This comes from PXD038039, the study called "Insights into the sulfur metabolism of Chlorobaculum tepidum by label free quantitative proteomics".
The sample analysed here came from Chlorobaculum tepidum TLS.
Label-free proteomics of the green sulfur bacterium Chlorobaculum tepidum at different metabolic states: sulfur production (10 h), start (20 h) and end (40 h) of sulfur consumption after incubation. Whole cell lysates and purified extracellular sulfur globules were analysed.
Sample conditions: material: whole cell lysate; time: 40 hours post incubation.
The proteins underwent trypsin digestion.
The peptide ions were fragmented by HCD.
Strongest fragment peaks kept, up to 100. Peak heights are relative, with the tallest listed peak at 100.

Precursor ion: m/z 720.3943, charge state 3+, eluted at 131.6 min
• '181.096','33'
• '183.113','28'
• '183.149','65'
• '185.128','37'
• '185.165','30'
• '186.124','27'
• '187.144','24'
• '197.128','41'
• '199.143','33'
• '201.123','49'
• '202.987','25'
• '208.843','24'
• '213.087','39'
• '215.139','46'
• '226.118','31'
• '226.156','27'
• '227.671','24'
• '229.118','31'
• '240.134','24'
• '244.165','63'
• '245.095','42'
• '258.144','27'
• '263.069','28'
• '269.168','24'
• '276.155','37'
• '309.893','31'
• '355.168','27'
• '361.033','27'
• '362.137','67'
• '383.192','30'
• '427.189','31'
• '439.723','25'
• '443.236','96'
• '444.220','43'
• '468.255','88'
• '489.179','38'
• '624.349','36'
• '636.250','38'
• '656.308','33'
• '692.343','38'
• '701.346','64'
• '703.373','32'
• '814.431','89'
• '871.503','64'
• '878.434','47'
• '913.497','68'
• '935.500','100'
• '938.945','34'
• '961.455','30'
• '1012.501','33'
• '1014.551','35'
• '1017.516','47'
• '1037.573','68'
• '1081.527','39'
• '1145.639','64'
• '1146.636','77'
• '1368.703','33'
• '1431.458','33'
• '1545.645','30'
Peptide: NKSEIELVTPLPM[+15.9949]AFTKPK
Conf.: 0.90
Next best: -
Modified residues: oxidation on M13
Monoisotopic mass: 2158.1708 Da
Precursor error: -4.5 ppm
Taxon: Chlorobaculum tepidum
Observed mass: 2158.161 Da
Marked peaks:
b2-NH3	226.118
y2-H2O	226.156
y2	244.165
y8(2+)	468.255
internal-PM[+15.9949]AFTK	692.343
b6	701.346
b7	814.431
y8-CH4SO	871.503
b8	913.497
y8	935.500
b9	1014.551
y10	1145.639
y10 M+1	1146.636